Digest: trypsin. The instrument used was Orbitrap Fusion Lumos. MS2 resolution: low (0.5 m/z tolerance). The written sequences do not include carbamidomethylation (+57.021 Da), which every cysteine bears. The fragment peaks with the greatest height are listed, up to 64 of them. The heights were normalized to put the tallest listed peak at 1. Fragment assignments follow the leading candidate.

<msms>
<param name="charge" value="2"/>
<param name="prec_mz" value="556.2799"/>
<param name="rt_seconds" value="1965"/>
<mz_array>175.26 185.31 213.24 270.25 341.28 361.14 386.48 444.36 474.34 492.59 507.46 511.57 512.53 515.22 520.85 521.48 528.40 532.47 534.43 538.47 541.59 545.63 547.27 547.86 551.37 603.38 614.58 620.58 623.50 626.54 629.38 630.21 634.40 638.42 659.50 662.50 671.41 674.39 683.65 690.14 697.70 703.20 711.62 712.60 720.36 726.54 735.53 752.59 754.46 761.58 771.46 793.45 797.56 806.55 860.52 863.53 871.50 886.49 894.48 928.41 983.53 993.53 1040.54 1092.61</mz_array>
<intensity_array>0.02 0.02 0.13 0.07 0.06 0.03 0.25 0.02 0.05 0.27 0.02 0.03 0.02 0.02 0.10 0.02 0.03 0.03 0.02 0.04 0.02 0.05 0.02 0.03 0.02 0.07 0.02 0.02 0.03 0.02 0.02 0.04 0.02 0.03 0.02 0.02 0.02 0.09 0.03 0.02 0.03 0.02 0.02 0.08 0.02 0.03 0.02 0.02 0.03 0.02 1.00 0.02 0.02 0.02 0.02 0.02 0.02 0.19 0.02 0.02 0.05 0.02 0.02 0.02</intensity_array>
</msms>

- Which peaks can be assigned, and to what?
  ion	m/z
y1	175.26
b4	341.28
y2	361.14
y6++	386.48
y3	474.34
y8++	492.59
y9++	520.85
y4	603.38
b7	638.42
y5	674.39
y6-NH3	754.46
y6	771.46
y7	886.49
y8	983.53
y9	1040.54

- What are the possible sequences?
  AGPDPAELWR (confidence 0.99)

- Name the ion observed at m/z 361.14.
  Assignment for m/z 361.14: y2, i.e. the last 2 residues (WR), charge 1+.

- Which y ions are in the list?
  y1, y2, y3, y4, y5, y6, y7, y8 and y9.

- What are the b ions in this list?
  b4 and b7.

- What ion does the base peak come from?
  The signal at m/z 771.46 is annotated y6: the last 6 residues (PAELWR), charge 1+.